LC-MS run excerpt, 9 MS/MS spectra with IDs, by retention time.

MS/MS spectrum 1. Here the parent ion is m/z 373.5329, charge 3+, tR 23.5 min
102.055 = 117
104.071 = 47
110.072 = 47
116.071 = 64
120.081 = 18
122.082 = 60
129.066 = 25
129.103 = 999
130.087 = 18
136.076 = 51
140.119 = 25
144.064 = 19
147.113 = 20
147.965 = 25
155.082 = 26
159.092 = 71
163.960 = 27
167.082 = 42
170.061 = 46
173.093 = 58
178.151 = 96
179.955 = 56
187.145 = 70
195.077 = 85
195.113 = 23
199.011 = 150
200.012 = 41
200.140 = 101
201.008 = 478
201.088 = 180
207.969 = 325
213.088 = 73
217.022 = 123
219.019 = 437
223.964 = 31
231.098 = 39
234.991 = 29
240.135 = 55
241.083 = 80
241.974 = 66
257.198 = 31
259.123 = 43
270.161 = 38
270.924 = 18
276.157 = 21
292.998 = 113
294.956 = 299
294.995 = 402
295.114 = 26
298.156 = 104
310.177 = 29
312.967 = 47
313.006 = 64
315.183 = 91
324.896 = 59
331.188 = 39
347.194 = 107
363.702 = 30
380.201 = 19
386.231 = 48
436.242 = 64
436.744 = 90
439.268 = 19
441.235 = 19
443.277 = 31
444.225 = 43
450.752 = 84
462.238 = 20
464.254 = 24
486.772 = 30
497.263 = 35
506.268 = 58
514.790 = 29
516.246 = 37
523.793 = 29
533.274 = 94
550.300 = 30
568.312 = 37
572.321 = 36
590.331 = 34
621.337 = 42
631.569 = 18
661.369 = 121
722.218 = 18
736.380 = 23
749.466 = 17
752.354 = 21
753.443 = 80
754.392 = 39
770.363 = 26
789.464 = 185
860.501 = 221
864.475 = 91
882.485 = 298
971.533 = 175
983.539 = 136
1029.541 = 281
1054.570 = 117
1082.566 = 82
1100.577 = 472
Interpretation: EEAKKWKEA (0.99)
Theoretical neutral mass: 1117.5768 Da
Precursor error: +0.1 ppm
Backbone bonds with an ion: 7 of 8
Fragment matches:
- b7-H2O, 882.485
- b8, 1029.541
- y7, 860.501
- y6, 789.464
- y2-H2O, 201.088
- y8-H2O, 971.533
- y5, 661.369
- a1, 102.055
- y3, 347.194
- y4, 533.274
- b7²⁺, 450.752
- b2-H2O, 241.083
- immonium W, 159.092
- b8-H2O²⁺, 506.268
- y6-H2O²⁺, 386.231
- internal-WKE, 444.225
- y5²⁺, 331.188
- a2, 231.098
- b6-H2O, 754.392
- y4-NH3, 516.246
- b5-H2O, 568.312
- internal-KWKE, 572.321
- internal-KKW, 443.277

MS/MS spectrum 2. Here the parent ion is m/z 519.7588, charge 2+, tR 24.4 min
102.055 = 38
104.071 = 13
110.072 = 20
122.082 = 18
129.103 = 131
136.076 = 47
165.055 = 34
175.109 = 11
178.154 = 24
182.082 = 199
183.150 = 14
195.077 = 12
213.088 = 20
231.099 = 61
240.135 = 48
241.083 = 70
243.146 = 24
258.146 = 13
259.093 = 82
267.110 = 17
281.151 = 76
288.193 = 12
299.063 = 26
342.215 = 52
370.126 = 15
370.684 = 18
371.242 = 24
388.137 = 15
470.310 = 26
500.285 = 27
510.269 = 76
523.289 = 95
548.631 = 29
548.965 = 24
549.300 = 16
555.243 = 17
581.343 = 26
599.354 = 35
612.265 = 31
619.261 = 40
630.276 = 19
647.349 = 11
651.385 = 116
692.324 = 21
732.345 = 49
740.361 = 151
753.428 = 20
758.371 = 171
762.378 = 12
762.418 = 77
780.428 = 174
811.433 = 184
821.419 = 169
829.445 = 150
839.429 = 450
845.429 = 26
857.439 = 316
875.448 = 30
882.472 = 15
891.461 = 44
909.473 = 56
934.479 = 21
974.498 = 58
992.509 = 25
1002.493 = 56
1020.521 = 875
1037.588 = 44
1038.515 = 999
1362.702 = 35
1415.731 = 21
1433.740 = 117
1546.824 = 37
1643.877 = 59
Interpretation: EEEKGGKVY (0.99)
Theoretical neutral mass: 1037.5029 Da
Precursor error: +0.1 ppm
Backbone bonds with an ion: 7 of 8
Fragment matches:
- parent, 1038.515
- b8-H2O, 839.429
- b8, 857.439
- y1, 182.082
- y7, 780.428
- b7, 758.371
- b7-H2O, 740.361
- a8, 829.445
- y6, 651.385
- y5, 523.289
- b2, 259.093
- y7-H2O, 762.418
- y2, 281.151
- b2-H2O, 241.083
- a2, 231.099
- y8, 909.473
- internal-GGKV, 342.215
- immonium Y, 136.076
- y8-H2O, 891.461
- a1, 102.055
- b6-H2O, 612.265
- internal-KGG, 243.146
- internal-KGGK, 371.242
- b6, 630.276
- b7-H2O²⁺, 370.684
- b5-H2O, 555.243
- b3-H2O, 370.126
- b3, 388.137

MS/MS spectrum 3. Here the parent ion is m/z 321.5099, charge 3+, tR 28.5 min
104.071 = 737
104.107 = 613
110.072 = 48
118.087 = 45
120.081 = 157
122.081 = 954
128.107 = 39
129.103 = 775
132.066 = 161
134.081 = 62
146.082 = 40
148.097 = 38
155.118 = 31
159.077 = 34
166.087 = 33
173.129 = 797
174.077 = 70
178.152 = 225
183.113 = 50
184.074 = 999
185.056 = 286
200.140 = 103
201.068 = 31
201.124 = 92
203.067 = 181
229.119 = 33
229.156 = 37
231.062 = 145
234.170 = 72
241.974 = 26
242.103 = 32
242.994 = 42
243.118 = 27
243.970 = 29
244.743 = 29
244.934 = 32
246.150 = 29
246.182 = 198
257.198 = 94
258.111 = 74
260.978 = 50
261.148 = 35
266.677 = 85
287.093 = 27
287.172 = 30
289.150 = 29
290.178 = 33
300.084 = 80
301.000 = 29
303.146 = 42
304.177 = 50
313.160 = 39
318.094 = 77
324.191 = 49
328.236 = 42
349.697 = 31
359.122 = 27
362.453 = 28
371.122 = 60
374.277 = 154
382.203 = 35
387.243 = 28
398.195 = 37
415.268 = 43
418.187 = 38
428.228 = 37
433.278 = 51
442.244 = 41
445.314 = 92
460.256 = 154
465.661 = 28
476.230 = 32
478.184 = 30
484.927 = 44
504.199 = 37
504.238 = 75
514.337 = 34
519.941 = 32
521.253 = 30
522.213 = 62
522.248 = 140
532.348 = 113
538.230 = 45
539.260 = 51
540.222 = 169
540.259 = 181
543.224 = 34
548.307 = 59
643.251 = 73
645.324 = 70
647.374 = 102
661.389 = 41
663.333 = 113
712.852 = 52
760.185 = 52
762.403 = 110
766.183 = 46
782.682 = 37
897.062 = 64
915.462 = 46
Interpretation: SLDDSAKKV (0.99)
Theoretical neutral mass: 961.5080 Da
Precursor error: -0.2 ppm
Backbone bonds with an ion: 7 of 8
Fragment matches:
- a2, 173.129
- y2, 246.182
- y3, 374.277
- y5, 532.348
- y7, 762.403
- y6, 647.374
- y4, 445.314
- b2, 201.124
- y5²⁺, 266.677
- b2-H2O, 183.113
- y6²⁺, 324.191
- y1, 118.087
- y2-NH3, 229.156
- y5-H2O, 514.337

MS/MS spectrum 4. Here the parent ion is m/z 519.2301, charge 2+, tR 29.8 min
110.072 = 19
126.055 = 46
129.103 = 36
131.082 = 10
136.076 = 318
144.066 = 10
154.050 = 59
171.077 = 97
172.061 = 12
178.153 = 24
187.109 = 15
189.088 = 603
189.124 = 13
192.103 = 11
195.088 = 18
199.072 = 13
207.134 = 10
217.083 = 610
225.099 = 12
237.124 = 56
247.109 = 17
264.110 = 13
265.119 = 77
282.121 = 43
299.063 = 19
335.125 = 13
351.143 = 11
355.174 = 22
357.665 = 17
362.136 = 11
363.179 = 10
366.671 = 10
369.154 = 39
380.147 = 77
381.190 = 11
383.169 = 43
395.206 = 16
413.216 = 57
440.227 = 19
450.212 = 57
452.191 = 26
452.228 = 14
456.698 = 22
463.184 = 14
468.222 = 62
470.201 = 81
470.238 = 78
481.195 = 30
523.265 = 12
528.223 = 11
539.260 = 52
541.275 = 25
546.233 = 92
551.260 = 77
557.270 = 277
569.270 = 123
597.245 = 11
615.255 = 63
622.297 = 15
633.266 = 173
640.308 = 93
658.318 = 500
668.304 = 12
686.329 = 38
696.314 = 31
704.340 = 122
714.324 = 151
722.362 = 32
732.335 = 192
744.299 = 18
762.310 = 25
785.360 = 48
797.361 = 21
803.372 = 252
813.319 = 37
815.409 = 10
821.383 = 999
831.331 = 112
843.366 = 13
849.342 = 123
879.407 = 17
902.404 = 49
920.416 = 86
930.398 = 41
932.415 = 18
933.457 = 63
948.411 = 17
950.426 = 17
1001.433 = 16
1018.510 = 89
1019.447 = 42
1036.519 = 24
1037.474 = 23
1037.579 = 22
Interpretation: SEYTSGHSVA (0.99)
Theoretical neutral mass: 1036.4462 Da
Precursor error: -0.5 ppm
Backbone bonds with an ion: 9 of 9
Fragment matches:
- y8, 821.383
- b2, 217.083
- a2, 189.088
- y7, 658.318
- immonium Y, 136.076
- y6, 557.270
- y8-H2O, 803.372
- b8, 849.342
- b8-H2O, 831.331
- y7-H2O, 640.308
- a9, 920.416
- y5, 470.238
- b3, 380.147
- internal-YT, 265.119
- y4, 413.216
- internal-YT-CO, 237.124
- y6-H2O, 539.260
- internal-SGH, 282.121
- internal-TSGH, 383.169
- b9-H2O, 930.398
- internal-SGHS, 369.154
- b4, 481.195
- b7, 762.310
- immonium H, 110.072
- internal-GH, 195.088
- b7-H2O, 744.299
- y9-H2O, 932.415
- y9, 950.426
- b9, 948.411
- internal-YT-H2O, 247.109
- y4-H2O, 395.206
- internal-SV, 187.109
- b4-H2O, 463.184
- y5-H2O, 452.228
- y2, 189.124
- b2-H2O, 199.072
- internal-SGH-H2O, 264.110
- internal-HS, 225.099
- b3-H2O, 362.136
- internal-GHSV, 381.190

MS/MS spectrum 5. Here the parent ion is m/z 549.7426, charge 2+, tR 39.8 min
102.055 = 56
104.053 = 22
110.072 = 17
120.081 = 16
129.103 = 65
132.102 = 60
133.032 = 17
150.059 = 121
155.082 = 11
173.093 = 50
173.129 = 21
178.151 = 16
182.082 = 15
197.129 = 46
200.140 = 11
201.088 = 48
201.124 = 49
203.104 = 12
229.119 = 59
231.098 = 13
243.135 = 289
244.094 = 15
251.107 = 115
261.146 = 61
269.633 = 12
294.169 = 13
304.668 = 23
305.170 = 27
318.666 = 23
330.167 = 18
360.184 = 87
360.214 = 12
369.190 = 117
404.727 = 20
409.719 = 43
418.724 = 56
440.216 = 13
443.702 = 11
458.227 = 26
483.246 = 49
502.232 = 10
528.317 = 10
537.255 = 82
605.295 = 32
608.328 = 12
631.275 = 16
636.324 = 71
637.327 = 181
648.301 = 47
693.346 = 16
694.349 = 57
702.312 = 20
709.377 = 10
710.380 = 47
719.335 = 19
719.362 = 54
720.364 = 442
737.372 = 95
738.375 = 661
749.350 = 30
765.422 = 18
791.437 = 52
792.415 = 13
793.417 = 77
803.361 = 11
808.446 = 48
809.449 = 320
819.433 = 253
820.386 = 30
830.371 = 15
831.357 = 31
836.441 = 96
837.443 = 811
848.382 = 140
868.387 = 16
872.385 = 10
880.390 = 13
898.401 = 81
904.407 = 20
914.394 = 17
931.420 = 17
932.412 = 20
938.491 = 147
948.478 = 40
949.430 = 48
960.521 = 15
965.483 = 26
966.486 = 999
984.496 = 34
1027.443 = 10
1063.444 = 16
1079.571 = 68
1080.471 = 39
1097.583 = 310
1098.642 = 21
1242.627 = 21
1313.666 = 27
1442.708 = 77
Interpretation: AEKEFNETM (0.90)
Theoretical neutral mass: 1097.4699 Da
Precursor error: +0.7 ppm
Backbone bonds with an ion: 7 of 8
Fragment matches:
- b7, 848.382
- y1, 150.059
- y2, 251.107
- y7, 898.401
- immonium E, 102.055
- a2, 173.093
- b8, 949.430
- b2, 201.088
- b5, 605.295
- b7-NH3, 831.357
- a7, 820.386
- b4, 458.227
- immonium M, 104.053
- b8-NH3, 932.412
- b6-NH3, 702.312
- b6, 719.335
- b8-H2O, 931.420
- immonium F, 120.081
- b7-H2O, 830.371
- y7-H2O, 880.390
- b4-H2O, 440.216
- y8, 1027.443
Apparently also in the isolation window: HRNEVTVEL, charge 2, m/z 548.79; its peaks: y1 132.102, y2 261.146, b2 294.169, y3 360.214, b4 537.255, b5 636.324, b6 737.372, b7 836.441, b8 965.483

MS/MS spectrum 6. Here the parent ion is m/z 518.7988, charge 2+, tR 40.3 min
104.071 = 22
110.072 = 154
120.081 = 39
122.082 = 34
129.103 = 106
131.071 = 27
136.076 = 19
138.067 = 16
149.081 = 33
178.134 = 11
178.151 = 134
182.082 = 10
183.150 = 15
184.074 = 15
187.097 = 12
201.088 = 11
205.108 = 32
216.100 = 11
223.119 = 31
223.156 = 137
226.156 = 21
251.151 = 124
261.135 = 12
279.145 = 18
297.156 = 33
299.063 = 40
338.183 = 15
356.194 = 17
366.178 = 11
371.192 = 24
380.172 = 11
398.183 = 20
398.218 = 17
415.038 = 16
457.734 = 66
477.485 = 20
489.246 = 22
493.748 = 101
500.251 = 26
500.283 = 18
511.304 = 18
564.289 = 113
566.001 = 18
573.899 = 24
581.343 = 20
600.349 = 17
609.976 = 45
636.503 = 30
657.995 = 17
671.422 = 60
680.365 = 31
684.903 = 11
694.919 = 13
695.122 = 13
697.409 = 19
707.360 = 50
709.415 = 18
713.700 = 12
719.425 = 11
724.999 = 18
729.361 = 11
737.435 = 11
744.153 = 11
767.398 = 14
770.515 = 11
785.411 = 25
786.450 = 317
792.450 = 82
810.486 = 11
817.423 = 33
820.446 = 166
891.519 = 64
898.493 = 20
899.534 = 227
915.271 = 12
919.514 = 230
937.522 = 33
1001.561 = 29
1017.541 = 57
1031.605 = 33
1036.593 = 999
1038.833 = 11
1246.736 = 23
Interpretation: HLDGRQIVV (0.99)
Theoretical neutral mass: 1035.5825 Da
Precursor error: +0.5 ppm
Backbone bonds with an ion: 6 of 8
Fragment matches:
- parent, 1036.593
- y7, 786.450
- b8, 919.514
- y8, 899.534
- b7, 820.446
- immonium H, 110.072
- a2, 223.156
- b2, 251.151
- a7, 792.450
- a8, 891.519
- y6, 671.422
- b6, 707.360
- a3, 338.183
- b3, 366.178

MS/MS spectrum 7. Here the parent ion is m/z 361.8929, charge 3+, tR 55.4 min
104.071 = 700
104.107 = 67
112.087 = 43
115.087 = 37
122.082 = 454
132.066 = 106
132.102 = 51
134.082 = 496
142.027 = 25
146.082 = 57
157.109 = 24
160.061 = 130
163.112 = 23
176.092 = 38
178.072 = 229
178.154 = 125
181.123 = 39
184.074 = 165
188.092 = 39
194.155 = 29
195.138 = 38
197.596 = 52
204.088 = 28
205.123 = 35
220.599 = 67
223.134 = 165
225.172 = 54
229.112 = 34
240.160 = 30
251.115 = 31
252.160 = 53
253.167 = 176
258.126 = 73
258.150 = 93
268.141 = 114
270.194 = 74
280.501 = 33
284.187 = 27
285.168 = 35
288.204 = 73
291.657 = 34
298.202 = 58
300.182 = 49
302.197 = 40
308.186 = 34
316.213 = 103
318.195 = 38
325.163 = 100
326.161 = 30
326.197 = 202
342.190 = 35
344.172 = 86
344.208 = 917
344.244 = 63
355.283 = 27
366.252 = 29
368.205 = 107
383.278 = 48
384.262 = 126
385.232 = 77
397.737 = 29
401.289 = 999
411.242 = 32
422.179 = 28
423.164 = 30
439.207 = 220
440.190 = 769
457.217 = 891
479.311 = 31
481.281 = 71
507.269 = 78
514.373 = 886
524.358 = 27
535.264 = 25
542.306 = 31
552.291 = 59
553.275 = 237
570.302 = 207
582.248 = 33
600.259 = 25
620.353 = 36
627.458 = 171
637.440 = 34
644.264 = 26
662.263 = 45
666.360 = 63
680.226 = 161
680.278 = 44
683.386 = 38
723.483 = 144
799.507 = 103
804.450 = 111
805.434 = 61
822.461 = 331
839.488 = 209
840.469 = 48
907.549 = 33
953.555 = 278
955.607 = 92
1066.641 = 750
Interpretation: QRGDLIRIL (0.99)
Theoretical neutral mass: 1082.6560 Da
Precursor error: +0.8 ppm
Backbone bonds with an ion: 8 of 8
Fragment matches:
- y3, 401.289
- b4, 457.217
- y4, 514.373
- b4-NH3, 440.190
- b2-H2O²⁺, 134.082
- b7-NH3, 822.461
- b5-NH3, 553.275
- b4-H2O, 439.207
- b7, 839.488
- b5, 570.302
- y5, 627.458
- y3-NH3, 384.262
- b2-NH3, 268.141
- y7, 799.507
- b3-NH3, 325.163
- y8, 955.607
- internal-IR, 270.194
- b4-NH3²⁺, 220.599
- b6-NH3, 666.360
- b5-H2O, 552.291
- y1, 132.102
- y3-H2O, 383.278
- immonium R-NH3, 112.087
- b6, 683.386
- b3, 342.190
- b2, 285.168
- b4²⁺, 229.112
- b7-H2O²⁺, 411.242
- a5, 542.306

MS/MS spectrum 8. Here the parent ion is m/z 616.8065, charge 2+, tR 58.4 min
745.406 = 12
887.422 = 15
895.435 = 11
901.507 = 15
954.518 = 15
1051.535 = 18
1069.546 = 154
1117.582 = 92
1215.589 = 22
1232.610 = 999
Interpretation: DSERFFIRY (0.90)
Theoretical neutral mass: 1231.5986 Da
Precursor error: -0.1 ppm
Backbone bonds with an ion: 5 of 8
Fragment matches:
- parent, 1232.610
- y8, 1117.582
- b8, 1051.535
- y6, 901.507
- y5, 745.406
- b7, 895.435

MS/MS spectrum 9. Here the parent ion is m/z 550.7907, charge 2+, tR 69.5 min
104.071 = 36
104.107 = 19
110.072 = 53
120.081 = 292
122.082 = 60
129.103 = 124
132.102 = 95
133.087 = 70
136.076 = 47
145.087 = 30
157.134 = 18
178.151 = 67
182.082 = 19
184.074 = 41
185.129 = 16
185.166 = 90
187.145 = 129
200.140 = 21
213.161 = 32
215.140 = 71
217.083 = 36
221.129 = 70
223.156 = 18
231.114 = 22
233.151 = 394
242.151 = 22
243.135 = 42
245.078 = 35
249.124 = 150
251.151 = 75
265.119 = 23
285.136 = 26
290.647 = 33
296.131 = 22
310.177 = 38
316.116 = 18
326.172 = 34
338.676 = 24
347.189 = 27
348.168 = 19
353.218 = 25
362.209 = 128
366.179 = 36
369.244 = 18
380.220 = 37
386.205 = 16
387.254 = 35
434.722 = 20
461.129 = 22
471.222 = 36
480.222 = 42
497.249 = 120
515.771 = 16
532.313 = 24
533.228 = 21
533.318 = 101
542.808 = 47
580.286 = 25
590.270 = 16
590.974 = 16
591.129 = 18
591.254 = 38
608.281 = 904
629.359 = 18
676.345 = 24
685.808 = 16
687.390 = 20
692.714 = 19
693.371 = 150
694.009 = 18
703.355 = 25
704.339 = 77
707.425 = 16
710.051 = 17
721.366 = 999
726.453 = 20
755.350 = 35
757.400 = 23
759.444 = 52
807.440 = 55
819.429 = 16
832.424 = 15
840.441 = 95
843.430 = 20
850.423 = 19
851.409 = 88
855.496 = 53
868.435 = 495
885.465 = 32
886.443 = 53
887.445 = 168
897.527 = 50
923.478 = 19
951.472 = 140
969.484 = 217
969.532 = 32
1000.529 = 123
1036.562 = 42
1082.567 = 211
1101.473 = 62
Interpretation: HLDNQIFTI (0.99)
Theoretical neutral mass: 1099.5662 Da
Precursor error: +0.6 ppm
Backbone bonds with an ion: 7 of 8
Fragment matches:
- b6, 721.366
- b5, 608.281
- b7, 868.435
- y2, 233.151
- immonium F, 120.081
- b8, 969.484
- internal-FT, 249.124
- a6, 693.371
- b8-H2O, 951.472
- y3-H2O, 362.209
- y1, 132.102
- a7, 840.441
- b7-NH3, 851.409
- b6-NH3, 704.339
- b2, 251.151
- y2-H2O, 215.140
- internal-FT-CO, 221.129
- immonium H, 110.072
- b4, 480.222
- b5-NH3, 591.254
- y3, 380.220
- internal-LDNQ, 471.222
- b3, 366.179
- b6-H2O, 703.355
- a5, 580.286
- b5-NH3²⁺, 296.131
- internal-FT-H2O, 231.114
- internal-QI, 242.151
- b7²⁺, 434.722
- b3-H2O, 348.168
- a2, 223.156
- b5-H2O, 590.270
- y7-H2O, 832.424

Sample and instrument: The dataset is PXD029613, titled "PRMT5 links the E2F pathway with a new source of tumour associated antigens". The sample was obtained from Homo sapiens. Immunopeptidomics of HLA class I peptides from HCT116 colon cancer cells treated with the PRMT5 inhibitor T1-44 or DMSO vehicle. The aim is to find retained-intron-derived peptides presented on MHC class I after PRMT5 inhibition. Sample details: strain: HCT116; material: colon cancer cells. There was no protease digestion in this experiment. MS instrument: Orbitrap Fusion Lumos.